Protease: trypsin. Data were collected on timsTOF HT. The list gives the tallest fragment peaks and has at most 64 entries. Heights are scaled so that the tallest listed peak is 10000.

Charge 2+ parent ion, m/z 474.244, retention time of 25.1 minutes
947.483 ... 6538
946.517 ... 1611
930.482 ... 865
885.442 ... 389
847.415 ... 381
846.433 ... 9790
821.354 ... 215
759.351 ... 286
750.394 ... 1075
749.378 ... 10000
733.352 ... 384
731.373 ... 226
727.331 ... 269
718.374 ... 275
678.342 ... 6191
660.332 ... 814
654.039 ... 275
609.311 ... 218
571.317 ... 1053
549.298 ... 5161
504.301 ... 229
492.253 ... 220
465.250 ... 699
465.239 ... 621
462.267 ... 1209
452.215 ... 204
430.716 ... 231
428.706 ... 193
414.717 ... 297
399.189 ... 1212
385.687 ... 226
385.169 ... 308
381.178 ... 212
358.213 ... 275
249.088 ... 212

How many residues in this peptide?
Its length is 9 residues.

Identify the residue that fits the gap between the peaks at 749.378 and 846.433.
Gap: 97.055 | Match: proline (P) | Residue mass: 97.053

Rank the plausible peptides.
TPAESSSLR
Certainty: high, 99%

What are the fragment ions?
749.378 y7 | 846.433 y8 | 947.483 precursor | 678.342 y6 | 549.298 y5 | 399.189 b4 | 462.267 y4 | 660.332 y6-H2O | 465.239 precursor-H2O++ | 385.169 PAES internal | 414.717 y8-H2O++ | 358.213 y3-NH3 | 731.373 y7-H2O | 381.178 b4-H2O